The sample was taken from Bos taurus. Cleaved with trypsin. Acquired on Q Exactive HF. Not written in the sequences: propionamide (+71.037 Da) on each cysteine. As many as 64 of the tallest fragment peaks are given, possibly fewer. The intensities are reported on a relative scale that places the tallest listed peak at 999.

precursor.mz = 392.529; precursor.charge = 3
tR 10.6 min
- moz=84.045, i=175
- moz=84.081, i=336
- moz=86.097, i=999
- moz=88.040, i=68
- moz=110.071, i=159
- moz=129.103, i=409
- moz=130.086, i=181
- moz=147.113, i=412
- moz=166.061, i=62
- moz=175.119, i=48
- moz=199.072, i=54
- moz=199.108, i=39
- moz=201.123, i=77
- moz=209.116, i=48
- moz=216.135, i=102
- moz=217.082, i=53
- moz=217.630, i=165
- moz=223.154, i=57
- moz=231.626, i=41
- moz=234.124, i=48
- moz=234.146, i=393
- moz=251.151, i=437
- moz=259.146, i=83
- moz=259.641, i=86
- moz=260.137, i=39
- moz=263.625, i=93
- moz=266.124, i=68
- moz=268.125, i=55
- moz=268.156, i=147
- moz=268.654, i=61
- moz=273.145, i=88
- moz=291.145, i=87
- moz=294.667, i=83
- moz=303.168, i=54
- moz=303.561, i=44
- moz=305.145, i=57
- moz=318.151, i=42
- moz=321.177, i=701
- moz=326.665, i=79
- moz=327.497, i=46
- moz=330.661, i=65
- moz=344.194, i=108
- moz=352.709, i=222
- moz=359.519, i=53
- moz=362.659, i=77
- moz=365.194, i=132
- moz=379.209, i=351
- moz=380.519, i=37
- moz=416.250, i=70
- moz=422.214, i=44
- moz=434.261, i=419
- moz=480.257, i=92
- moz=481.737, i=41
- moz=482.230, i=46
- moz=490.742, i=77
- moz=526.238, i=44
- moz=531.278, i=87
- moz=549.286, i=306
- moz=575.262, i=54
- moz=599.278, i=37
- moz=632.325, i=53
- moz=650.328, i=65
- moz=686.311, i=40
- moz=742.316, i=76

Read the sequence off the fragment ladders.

Precursor neutral mass is 1174.565 Da (m/z 392.529, charge state 3+).

The y ions, taken from the C-terminus, build up from water plus a proton (19.018):
y1 147.113: +128.095 = K
y2 234.146: +87.033 = S
y3 321.177: +87.031 = S
y4 434.261: +113.084 = L/I
y5 549.286: +115.025 = D
y6 650.328: +101.042 = T
MH+ exceeds the last y ion by 525.24, corresponding to residues left unassigned

Reading from the N-terminal end, the b series starts at a proton (1.007):
b2 251.151: +250.144 = a mass that would fit H + L/I
b3 379.209: +128.058 = Q
b4 526.238: +147.029 = M(+15.99)
b6 742.316: +216.078 = a mass that would fit D + T, or E + S

These steps get as far as [250.144]QM(+15.99)TDLSSK, leaving the gaps open. L stands for leucine or isoleucine, which have the same mass.

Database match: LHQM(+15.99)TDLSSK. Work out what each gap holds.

250.144: LH, 250.143 by calculation
Whole peptide: calculated 1174.565 Da, measured 1174.565.

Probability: 99%
Assignments: 84.045 is imm(Q-NH3), 84.081 is imm(K-NH3), 86.097 is imm(L/I), 88.040 is imm(D), 110.071 is imm(H), 129.103 is y1-H2O, 130.086 is y1-NH3, 147.113 is y1, 199.072 is int TD-H2O, 201.123 is int LS, 216.135 is y2-H2O, 217.082 is int TD, 217.630 is y4++, 223.154 is a2, 234.146 is y2, 251.151 is b2, 263.625 is b4++, 266.124 is int HQ, 303.168 is y3-H2O, 305.145 is b5-H2O++, 321.177 is y3, 362.659 is b6-H2O++, 379.209 is b3, 416.250 is y4-H2O, 434.261 is y4, 526.238 is b4, 531.278 is y5-H2O, 549.286 is y5, 632.325 is y6-H2O, 650.328 is y6, 742.316 is b6